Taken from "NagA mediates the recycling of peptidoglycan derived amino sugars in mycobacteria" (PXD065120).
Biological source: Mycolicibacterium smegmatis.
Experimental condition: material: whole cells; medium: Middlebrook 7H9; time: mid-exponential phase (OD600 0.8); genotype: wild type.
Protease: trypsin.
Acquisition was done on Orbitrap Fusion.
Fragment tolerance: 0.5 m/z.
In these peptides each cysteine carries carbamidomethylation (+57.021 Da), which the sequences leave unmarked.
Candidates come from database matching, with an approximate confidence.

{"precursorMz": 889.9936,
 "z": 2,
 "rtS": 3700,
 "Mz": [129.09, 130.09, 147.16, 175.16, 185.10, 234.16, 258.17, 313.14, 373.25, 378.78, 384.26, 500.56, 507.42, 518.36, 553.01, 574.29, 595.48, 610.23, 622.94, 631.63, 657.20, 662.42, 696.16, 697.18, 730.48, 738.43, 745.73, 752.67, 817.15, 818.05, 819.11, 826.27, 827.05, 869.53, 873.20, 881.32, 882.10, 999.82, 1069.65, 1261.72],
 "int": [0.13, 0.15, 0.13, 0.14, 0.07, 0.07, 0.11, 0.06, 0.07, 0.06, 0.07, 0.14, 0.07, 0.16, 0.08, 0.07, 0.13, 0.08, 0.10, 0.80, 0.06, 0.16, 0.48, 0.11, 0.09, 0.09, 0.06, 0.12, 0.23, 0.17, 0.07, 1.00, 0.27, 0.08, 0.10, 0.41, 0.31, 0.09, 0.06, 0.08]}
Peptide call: RRPYTVILFDEIEK
Certainty: 99%
Modified residues: none; Formula: C82H131N21O23; Calculated monoisotopic mass: 1777.9727 Da; Error: -0.0 ppm; Intensity explained: 49%; Bond coverage: 6 of 13; Protein's organism: Mycolicibacterium smegmatis; Observed mass: 1777.973 Da; Residues whose order the peaks leave open: P3-L8, F9-D10
Fragment assignments: a1 or y1-H2O = 129.09 | y1-NH3 = 130.09 | y1 = 147.16 | y2-H2O = 258.17 | b2 = 313.14 | b8++ = 500.56 | y4 = 518.36 | b10++ = 631.63 | b5-NH3 = 657.20 | b11++ = 696.16 | a6 = 745.73 | b12++ = 752.67 | b13++ = 817.15 | b7-NH3 = 869.53 | parent-H2O++ = 881.32 | b8 = 999.82 | b10 = 1261.72